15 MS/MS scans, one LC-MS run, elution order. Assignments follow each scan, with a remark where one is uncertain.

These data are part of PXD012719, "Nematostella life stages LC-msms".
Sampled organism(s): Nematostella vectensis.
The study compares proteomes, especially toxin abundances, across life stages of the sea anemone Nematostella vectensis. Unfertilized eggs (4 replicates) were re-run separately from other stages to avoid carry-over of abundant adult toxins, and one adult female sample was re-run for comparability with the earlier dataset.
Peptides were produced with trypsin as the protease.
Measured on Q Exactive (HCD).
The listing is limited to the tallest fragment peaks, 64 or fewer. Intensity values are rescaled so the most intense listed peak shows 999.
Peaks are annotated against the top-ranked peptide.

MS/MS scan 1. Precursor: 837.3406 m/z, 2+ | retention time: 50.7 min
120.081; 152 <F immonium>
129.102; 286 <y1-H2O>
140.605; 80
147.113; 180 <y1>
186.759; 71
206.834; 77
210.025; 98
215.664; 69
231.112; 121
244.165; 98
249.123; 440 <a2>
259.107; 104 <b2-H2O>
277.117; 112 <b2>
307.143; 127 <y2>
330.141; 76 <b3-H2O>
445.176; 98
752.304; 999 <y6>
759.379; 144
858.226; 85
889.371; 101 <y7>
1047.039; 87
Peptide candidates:
1. EFADSAYHPSC[Carbamidomethyl]TC[Carbamidomethyl]K selected as M+1: strong, 90%
Modified residues: carbamidomethylation on C11 and carbamidomethylation on C13
Formula: C70H101N19O25S2
From protein: Glucose-methanol-choline oxidoreductase N-terminal domain-containing protein (NEMVEDRAFT_v1g112198, A7SBJ6)
Position in protein: 270-283
Measured neutral mass: 1672.667 Da (M+1 peak)

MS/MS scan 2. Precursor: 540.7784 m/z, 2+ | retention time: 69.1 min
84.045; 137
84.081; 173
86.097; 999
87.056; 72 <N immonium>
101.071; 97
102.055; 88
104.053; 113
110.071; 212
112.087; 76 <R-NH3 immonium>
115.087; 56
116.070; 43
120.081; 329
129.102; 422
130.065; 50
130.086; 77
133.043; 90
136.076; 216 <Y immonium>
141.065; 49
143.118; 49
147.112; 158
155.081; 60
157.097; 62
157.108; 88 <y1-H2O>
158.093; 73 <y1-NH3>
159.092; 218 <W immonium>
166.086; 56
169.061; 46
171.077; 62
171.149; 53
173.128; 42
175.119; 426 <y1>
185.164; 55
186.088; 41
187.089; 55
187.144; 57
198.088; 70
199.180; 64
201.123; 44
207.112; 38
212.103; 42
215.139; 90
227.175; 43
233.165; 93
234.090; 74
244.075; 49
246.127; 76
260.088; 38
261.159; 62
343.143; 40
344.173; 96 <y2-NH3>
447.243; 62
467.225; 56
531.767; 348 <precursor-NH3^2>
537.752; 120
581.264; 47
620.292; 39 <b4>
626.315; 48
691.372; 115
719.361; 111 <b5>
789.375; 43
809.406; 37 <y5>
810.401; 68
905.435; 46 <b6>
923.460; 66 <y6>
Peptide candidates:
1. RNWYVWR selected as M+1: very strong, 98%
Modified residues: none
Formula: C52H70N16O10
From protein: Glycosyl hydrolase family 13 catalytic domain-containing protein (NEMVEDRAFT_v1g122234, A7SL23)
Position in protein: 86-92
Measured neutral mass: 1079.542 Da (M+1 peak)

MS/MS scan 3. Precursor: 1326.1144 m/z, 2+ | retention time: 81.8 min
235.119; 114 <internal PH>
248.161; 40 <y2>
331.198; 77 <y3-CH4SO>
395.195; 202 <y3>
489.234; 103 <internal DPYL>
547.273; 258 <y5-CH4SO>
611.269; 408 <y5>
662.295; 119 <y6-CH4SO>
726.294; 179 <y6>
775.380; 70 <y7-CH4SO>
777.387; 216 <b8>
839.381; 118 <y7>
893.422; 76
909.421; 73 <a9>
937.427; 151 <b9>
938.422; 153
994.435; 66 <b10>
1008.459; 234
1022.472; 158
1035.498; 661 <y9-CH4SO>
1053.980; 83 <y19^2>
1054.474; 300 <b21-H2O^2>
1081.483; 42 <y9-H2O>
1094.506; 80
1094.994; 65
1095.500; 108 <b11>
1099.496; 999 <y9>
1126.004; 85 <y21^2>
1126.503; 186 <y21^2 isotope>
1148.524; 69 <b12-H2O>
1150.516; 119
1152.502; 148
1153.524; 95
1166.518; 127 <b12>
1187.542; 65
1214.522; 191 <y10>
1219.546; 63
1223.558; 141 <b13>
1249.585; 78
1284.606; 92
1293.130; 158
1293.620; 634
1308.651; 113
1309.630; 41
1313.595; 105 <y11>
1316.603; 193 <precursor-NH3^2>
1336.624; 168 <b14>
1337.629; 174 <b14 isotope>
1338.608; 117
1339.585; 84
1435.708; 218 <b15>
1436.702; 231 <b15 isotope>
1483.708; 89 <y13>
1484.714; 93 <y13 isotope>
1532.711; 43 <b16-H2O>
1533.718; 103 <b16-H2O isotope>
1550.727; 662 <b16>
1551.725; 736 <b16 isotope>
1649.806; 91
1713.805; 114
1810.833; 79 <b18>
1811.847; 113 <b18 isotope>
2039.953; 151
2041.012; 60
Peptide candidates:
1. LVADGSPHC[Carbamidomethyl]GTAGIVDPYLDSEM[Oxidation]TK selected as M+2: very strong, 99%
Modified residues: carbamidomethylation on C9 and oxidation on M23
Formula: C112H177N29O41S2
Measured neutral mass: 2650.214 Da (M+2 peak)

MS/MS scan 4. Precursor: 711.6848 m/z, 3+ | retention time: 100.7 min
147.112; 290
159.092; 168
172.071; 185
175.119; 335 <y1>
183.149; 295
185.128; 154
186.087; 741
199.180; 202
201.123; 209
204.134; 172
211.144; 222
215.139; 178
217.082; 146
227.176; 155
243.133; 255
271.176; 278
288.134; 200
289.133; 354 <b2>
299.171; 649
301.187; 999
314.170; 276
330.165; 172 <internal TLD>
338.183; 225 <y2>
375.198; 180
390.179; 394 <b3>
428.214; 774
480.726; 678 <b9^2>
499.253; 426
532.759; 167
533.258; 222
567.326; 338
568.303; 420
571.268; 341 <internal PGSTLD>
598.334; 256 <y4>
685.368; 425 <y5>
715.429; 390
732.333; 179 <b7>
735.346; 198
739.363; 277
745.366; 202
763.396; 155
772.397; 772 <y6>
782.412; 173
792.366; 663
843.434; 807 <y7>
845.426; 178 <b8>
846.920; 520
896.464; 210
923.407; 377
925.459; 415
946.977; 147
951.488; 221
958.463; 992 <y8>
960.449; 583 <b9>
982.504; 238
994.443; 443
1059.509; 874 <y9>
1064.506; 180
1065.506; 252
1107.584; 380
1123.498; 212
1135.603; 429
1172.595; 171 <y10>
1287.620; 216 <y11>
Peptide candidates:
1. C[Carbamidomethyl]KTPGSTLDLTDASSFLYR selected as M+1: very strong, 99%
Modified residues: carbamidomethylation on C1
Formula: C92H146N24O32S
From protein: Tetratricopeptide repeat protein 38 (NEMVEDRAFT_v1g157950, A7RFK6)
Position in protein: 279-297
Measured neutral mass: 2132.033 Da (M+1 peak)

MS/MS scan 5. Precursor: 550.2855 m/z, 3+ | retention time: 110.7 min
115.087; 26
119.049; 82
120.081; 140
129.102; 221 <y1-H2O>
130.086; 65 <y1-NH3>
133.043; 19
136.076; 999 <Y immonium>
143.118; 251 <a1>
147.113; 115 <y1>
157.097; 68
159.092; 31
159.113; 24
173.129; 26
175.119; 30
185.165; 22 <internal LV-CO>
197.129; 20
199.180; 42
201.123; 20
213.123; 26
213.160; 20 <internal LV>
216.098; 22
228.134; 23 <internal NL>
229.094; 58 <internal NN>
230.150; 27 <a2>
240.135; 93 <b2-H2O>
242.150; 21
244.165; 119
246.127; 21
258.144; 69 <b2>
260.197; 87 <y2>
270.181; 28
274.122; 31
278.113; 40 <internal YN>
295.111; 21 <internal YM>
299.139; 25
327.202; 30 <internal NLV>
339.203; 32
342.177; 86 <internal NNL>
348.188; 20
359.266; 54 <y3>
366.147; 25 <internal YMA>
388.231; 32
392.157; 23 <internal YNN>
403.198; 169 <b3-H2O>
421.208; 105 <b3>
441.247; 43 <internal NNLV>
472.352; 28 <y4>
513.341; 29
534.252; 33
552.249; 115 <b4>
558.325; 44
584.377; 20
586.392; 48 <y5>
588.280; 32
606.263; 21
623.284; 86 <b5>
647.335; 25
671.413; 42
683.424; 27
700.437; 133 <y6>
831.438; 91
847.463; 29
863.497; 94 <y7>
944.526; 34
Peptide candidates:
1. [Carbamidomethyl]-LSYMAYYNNLVLK: moderate, 70%
Measured neutral mass: 1647.835 Da

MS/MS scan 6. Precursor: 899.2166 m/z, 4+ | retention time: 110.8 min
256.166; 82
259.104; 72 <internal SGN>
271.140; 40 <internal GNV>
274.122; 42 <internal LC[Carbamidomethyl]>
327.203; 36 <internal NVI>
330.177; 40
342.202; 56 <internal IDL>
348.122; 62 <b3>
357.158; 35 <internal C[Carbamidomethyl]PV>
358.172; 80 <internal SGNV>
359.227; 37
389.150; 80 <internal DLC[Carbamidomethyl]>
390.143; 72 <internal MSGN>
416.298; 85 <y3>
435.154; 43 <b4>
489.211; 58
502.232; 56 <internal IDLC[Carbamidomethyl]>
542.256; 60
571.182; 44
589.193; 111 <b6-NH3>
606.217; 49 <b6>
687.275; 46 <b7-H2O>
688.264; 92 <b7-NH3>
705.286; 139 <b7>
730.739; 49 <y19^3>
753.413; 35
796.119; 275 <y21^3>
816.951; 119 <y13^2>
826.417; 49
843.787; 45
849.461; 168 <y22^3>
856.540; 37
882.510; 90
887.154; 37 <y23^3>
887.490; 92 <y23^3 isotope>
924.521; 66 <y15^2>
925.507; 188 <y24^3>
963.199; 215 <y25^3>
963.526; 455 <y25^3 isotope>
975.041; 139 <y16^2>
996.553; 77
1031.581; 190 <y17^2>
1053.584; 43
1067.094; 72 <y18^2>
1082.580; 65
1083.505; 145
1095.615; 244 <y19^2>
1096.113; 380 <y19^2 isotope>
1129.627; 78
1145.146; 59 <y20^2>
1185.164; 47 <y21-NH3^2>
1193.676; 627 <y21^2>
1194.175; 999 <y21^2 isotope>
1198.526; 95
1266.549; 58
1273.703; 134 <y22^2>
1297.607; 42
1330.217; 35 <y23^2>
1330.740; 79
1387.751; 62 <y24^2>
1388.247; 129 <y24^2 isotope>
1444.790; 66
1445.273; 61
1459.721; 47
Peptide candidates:
1. SEMSGNVIDLC[Carbamidomethyl]PVGALTSKPYAFVARPWELRK selected as M+2: very strong, 99%
Modified residues: carbamidomethylation on C11
Formula: C161H255N43O46S2
From protein: NADH-ubiquinone oxidoreductase 75 kDa subunit, mitochondrial (NEMVEDRAFT_v1g226219, A7RI03)
Position in protein: 224-255
Measured neutral mass: 3592.837 Da (M+2 peak)

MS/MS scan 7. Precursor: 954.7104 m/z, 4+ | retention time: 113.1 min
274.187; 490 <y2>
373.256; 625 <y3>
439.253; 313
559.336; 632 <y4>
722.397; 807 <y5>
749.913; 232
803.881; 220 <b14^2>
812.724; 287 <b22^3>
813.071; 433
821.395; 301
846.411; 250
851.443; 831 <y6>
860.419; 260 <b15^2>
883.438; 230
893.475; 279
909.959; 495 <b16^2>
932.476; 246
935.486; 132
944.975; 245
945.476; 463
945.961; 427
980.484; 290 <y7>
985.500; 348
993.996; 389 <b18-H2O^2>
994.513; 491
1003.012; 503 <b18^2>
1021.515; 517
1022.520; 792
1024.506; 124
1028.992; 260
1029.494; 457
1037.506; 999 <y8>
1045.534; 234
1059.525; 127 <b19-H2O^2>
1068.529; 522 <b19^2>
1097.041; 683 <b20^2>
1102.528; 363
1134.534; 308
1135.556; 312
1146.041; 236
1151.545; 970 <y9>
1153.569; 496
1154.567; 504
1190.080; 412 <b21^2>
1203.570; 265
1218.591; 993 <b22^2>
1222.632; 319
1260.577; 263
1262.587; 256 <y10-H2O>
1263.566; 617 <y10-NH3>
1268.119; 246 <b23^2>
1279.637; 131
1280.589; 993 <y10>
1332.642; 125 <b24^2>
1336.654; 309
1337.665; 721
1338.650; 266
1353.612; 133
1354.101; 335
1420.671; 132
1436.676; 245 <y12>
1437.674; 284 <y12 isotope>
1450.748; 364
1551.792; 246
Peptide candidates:
1. GVYKEHNTSPEINHIVSVMGWGVENGEEYWVVR selected as M+1: very strong, 99%
Modified residues: none
Formula: C171H252N46O52S
From protein: cathepsin X (NEMVEDRAFT_v1g117697, A7SGN5)
Position in protein: 177-209
Measured neutral mass: 3814.812 Da (M+1 peak)

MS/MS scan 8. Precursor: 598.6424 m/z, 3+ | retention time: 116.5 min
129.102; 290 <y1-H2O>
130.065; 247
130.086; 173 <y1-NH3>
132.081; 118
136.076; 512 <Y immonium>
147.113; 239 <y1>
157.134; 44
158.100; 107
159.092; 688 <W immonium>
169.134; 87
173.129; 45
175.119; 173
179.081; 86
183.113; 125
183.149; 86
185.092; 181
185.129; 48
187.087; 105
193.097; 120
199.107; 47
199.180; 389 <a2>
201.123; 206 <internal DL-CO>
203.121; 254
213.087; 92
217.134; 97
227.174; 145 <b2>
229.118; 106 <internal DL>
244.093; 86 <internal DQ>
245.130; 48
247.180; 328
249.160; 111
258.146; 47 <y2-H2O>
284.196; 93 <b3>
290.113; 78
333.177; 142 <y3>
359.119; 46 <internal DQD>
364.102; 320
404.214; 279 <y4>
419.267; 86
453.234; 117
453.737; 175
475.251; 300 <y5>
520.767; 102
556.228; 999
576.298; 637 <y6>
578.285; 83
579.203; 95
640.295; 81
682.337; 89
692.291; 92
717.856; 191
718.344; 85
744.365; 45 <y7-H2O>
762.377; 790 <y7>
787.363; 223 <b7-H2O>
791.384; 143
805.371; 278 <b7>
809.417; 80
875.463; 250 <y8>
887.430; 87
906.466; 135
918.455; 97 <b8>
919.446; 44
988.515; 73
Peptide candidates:
1. LLGYDQDLLWTAAGEK selected as M+1: very strong, 99%
Modified residues: none
Formula: C82H125N19O26
From protein: alpha-L-fucosidase (NEMVEDRAFT_v1g158453, A7RGT0)
Position in protein: 412-427
Measured neutral mass: 1792.905 Da (M+1 peak)

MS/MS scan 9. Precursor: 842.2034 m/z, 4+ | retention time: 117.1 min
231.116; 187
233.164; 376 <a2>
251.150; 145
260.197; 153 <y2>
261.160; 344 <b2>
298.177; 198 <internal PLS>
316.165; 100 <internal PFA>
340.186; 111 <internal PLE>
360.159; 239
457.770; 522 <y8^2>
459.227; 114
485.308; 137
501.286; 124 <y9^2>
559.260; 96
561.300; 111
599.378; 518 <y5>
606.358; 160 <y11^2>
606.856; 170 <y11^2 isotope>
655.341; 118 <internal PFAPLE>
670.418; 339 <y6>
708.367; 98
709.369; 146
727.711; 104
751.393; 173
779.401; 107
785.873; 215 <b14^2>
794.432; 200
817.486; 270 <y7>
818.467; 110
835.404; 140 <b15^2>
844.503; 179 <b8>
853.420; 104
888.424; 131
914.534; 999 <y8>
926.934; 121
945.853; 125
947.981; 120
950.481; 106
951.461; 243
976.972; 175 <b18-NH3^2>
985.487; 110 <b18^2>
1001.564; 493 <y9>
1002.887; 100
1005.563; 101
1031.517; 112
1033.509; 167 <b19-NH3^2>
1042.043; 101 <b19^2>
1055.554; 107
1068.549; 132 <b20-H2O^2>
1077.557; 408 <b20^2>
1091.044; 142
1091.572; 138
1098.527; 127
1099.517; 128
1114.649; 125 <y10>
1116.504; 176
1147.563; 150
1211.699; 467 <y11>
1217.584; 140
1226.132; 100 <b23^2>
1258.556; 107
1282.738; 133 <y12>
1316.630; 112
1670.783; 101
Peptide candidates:
1. LFIGGLKDEHSEEDVKTALAPLSPFAPLEIK selected as M+1: strong, 90%
Modified residues: none
Formula: C155H246N36O47
From protein: RRM domain-containing protein (NEMVEDRAFT_v1g54798, A7SIE8)
Position in protein: 109-139
Measured neutral mass: 3364.784 Da (M+1 peak)

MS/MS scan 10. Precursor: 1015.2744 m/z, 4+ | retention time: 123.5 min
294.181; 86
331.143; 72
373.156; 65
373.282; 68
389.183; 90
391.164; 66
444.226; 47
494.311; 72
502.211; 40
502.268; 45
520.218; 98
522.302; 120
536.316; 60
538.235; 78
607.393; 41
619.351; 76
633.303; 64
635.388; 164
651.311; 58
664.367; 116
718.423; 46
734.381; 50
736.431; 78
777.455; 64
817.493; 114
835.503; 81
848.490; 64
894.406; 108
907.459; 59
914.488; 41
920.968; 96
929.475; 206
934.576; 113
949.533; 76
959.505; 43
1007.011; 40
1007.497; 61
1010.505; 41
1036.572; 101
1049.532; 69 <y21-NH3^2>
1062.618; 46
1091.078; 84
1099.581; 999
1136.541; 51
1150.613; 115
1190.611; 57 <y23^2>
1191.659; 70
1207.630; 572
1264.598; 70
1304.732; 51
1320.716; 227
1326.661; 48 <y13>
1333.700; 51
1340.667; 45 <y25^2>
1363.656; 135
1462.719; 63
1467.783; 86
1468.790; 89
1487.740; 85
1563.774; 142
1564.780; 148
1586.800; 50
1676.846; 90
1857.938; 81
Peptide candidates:
1. RPYGVPLVMQSFNWQHGVFLATSLSSETTAAAEFKGK selected as M+3: very weak, 35%
Measured neutral mass: 4057.068 Da (M+3 peak)

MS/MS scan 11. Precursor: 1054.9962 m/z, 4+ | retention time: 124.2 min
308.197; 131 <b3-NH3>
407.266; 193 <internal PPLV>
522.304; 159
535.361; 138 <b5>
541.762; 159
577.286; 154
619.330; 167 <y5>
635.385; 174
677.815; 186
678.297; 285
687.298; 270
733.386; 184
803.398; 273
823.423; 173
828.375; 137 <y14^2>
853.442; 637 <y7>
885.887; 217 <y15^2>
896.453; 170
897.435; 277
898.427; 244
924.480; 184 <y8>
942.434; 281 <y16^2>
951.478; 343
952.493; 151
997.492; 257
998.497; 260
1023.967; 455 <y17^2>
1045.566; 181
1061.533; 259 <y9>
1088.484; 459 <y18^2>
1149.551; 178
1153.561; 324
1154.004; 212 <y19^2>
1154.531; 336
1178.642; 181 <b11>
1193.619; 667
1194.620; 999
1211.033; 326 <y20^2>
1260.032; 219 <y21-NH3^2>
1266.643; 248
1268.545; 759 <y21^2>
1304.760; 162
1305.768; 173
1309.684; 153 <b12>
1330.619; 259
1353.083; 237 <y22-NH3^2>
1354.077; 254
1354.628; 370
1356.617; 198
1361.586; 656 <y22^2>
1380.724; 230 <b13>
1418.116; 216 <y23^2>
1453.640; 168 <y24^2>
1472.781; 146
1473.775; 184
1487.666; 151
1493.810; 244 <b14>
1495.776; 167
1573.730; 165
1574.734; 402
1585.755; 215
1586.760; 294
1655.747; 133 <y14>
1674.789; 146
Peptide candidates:
1. VKPPLVTAEDQMALWDNMEYIDC[Carbamidomethyl]FATDHAPHTIEEK selected as M+2: strong, 90%
Modified residues: carbamidomethylation on C23
Formula: C186H280N46O60S3
Measured neutral mass: 4215.956 Da (M+2 peak)

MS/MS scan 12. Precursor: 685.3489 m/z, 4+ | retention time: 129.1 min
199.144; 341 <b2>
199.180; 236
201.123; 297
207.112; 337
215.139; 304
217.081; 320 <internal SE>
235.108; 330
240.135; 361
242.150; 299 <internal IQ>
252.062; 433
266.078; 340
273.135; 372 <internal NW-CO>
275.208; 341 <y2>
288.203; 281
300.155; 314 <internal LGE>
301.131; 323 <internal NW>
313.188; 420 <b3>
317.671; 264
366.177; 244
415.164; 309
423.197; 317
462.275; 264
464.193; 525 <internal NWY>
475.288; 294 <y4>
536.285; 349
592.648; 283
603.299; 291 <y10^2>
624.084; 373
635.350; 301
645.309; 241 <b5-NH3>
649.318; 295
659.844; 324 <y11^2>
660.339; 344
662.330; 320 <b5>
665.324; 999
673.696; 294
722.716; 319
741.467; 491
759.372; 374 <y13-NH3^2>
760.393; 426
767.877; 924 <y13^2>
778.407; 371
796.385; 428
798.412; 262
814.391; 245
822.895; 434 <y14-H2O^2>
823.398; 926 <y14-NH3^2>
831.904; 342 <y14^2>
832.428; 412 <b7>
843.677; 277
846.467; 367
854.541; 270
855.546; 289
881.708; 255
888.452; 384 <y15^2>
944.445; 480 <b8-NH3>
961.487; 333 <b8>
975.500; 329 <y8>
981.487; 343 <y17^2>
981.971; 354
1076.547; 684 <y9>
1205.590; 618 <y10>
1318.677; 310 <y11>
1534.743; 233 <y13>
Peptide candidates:
1. VVNWYLGEIQSEIETEEELAEKK selected as M+2: very strong, 99%
Modified residues: none
Formula: C122H190N28O43
Measured neutral mass: 2737.366 Da (M+2 peak)

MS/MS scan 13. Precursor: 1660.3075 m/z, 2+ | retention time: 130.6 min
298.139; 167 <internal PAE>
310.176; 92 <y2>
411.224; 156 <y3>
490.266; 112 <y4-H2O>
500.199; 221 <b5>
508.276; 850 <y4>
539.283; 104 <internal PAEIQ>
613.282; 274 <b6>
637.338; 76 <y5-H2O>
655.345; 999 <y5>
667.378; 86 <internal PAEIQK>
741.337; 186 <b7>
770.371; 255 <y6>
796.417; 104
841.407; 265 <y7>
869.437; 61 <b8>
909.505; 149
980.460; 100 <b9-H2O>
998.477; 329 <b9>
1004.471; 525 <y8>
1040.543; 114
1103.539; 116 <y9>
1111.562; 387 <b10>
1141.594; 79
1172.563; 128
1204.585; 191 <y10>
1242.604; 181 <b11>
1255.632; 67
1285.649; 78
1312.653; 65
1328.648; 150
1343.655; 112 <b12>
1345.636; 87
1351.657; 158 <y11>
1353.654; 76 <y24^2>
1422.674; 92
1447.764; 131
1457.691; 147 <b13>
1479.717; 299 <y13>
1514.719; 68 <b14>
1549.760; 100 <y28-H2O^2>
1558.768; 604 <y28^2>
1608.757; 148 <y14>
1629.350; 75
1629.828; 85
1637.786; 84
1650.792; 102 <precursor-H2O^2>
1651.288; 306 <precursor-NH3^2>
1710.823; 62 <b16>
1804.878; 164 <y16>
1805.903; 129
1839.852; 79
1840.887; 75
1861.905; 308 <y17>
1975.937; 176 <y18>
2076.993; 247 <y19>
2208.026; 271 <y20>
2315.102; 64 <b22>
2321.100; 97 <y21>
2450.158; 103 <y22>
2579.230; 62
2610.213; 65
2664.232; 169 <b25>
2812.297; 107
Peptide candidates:
1. SDPAEIQKEIMTNGPVEGAFTVYADFPTYK selected as M+1: very strong, 99%
Modified residues: none
Formula: C150H224N34O49S
From protein: Peptidase C1A papain C-terminal domain-containing protein (NEMVEDRAFT_v1g191860, A7SNX0)
Position in protein: 157-186
Measured neutral mass: 3318.600 Da (M+1 peak)

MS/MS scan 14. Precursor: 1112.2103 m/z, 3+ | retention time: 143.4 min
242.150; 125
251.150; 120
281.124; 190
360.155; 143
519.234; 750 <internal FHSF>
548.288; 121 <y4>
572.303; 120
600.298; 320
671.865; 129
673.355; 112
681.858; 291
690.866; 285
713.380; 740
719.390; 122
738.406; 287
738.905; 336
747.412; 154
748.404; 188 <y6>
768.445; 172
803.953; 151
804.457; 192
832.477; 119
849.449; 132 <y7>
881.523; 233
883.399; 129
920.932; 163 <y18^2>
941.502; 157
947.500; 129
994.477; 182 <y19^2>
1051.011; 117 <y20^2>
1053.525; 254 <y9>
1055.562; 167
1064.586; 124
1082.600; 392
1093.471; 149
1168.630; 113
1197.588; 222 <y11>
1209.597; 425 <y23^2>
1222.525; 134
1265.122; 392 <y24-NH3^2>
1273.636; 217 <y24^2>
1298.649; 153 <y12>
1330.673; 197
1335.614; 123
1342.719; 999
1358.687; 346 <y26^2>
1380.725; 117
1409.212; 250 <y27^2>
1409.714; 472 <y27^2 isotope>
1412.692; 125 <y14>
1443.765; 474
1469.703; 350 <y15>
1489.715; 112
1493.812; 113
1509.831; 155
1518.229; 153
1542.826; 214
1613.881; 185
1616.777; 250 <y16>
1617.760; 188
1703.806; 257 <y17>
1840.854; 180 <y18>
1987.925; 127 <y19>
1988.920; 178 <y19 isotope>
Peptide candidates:
1. LADGC[Carbamidomethyl]TGLQGFLIFHSFGGGTGSGFTSLLMER selected as M+1: very strong, 98%
Modified residues: carbamidomethylation on C5
Formula: C148H225N39O45S2
Measured neutral mass: 3333.609 Da (M+1 peak)

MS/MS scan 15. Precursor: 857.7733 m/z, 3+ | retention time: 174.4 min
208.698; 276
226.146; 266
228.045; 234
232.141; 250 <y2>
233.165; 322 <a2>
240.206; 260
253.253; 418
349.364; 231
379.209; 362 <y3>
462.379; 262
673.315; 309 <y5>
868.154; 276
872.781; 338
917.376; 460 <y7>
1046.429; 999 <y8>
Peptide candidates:
1. LFPLGPGFQLVELIEDEYMFGR selected as M+1: weak, 60%
Measured neutral mass: 2570.298 Da (M+1 peak)